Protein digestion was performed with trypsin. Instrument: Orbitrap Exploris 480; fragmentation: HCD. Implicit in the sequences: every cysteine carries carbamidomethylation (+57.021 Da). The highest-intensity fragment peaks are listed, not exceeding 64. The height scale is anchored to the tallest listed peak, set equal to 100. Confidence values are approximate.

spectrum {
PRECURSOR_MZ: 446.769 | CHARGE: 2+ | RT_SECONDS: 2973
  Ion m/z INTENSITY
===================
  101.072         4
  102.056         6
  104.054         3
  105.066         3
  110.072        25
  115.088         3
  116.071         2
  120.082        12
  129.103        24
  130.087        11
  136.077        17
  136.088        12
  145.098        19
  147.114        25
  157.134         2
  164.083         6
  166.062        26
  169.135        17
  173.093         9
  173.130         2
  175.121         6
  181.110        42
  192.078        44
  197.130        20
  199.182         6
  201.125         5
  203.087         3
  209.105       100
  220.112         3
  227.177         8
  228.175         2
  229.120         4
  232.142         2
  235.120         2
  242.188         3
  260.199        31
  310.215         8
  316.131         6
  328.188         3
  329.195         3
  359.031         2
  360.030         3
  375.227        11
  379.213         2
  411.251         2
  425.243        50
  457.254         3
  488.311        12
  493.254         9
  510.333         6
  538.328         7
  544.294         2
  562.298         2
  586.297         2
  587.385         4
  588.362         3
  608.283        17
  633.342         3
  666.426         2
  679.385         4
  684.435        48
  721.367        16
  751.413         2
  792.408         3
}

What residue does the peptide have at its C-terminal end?
The residue is lysine (K).

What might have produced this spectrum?
AHPVLDLK (0.99)

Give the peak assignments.
mz,ion
209.11,b2
425.24,int. PVLD
684.44,y6
181.11,a2
260.20,y2
147.11,y1
110.07,imm(H)
129.10,y1-H2O
197.13,int. PV
169.14,int. PV-CO
488.31,y4
375.23,y3
130.09,y1-NH3
310.22,int. PVL
538.33,int. PVLDL
201.13,int. LD-CO
587.39,y5
229.12,int. LD
328.19,int. VLD
242.19,y2-H2O
633.34,b6
666.43,y6-H2O
235.12,int. HP
411.25,y7²⁺
Further peaks fit a co-eluting peptide: TAIDNFGR [z=2] - b2 173.09, y1 175.12, y2 232.14, y3 379.21, y4 493.25, y5 608.28, y6 721.37, y7 792.41